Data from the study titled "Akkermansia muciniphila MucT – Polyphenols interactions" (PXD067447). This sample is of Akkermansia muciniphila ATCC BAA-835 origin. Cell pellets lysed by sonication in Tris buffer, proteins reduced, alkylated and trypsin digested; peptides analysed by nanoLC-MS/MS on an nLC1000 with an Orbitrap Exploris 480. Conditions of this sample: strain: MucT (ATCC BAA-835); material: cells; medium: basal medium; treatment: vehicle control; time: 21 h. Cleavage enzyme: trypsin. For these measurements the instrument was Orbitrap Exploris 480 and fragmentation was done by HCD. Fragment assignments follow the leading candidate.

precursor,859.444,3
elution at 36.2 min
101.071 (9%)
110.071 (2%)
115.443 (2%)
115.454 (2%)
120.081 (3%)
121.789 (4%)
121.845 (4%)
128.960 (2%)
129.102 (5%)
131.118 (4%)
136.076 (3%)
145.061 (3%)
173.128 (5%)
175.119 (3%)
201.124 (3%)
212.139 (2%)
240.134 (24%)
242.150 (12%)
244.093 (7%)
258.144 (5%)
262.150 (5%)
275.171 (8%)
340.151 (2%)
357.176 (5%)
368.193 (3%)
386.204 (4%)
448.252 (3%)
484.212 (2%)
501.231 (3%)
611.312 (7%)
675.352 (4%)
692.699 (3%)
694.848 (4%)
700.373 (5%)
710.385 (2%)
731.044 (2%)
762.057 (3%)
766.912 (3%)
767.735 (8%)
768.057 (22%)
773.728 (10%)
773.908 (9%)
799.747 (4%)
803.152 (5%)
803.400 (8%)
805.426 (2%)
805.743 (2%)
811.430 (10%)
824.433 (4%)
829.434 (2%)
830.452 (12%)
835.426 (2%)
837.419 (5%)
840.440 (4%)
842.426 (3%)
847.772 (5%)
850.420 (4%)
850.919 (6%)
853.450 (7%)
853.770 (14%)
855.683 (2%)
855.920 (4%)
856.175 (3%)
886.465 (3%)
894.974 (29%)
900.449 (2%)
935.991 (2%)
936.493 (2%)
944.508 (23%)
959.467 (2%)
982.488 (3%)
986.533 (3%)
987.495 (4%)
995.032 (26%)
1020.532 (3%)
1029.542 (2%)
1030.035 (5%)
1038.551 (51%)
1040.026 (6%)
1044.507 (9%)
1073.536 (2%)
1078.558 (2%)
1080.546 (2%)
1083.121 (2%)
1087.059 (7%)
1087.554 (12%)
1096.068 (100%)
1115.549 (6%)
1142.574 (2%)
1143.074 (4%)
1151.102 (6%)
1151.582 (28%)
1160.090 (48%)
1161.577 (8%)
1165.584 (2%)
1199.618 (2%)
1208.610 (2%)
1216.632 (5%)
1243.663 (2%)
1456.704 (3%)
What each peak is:
ion	m/z
y1 +R	175.119
y2 +S	262.150
y4 +VS	448.252
y5 +Y	611.312
y6 +V	710.385
y7 +N	824.433
y8 +Y	987.495
y9 +G	1044.507
y10 +A	1115.549
y11 +K	1243.663
y12 2+ +R	700.373
y13 2+ +F	773.908
y14 2+ +L	830.452
y15 2+ +E	894.974
y16 2+ +V	944.508
y17 2+ +T	995.032
y18 2+ +S	1038.551
y19 2+ +D	1096.068
y20 2+ +Q	1160.090
y20 3+	773.728
y21 2+ +L	1216.632
y21 3+	811.430
y22 3+ +S	840.440
b2 +GS	145.061
b3 +L	258.144
b4 +Q	386.204
b5 +D	501.231
b14 2+	766.912
y15-NH3 2+	886.465
y16-NH3 2+	935.991
y17-NH3 2+	986.533
y18-H2O 2+	1029.542
y18-NH3 2+	1030.035
y19-H2O 2+	1087.059
y19-NH3 2+	1087.554
y20-H2O 2+	1151.102
y20-NH3 2+	1151.582
b3-H2O	240.134
b4-H2O	368.193
b5-NH3	484.212
prec-H2O 3+	853.450
prec-NH3 3+	853.770
internal SL-CO	173.128
internal SL	201.124
internal LQ	242.150
internal QD	244.093
internal LQD	357.176
imm(Q)	101.071
imm(F)	120.081
imm(Y)	136.076
y16-NH3 2+ isotope	936.493
Possible peptides:
1. GSLQDSTVELFRKAGYNVYVSSR - confident
Mods: none; Calculated mass: 2575.3031 Da; Explained intensity: 75%; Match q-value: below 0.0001; Species: Akkermansia muciniphila